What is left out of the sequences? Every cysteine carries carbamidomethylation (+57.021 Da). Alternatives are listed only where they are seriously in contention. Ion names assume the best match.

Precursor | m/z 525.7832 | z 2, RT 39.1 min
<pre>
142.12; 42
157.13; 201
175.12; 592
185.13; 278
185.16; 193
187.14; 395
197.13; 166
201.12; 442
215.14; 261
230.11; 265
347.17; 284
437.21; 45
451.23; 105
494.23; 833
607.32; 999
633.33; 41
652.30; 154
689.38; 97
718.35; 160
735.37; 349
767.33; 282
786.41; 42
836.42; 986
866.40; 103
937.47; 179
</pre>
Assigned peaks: {"175.12": "y1", "347.17": "y3", "494.23": "y4", "607.32": "y5", "735.37": "y6", "836.42": "y7", "215.14": "b2", "718.35": "y6-NH3", "197.13": "b2-H2O", "187.14": "a2", "230.11": "int TQ"}
ID: TLTQLFGDR
Chance of being right: 98%
Mods: none; Calculated mass: 1049.5506 Da; Bonds covered: 6 of 8; Measured neutral mass: 1049.552 Da; Order not shown by the fragments: T1-L2, G7-D8

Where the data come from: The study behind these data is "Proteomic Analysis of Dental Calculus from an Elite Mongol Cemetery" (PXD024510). Digestion: trypsin. The spectra were recorded on Q Exactive.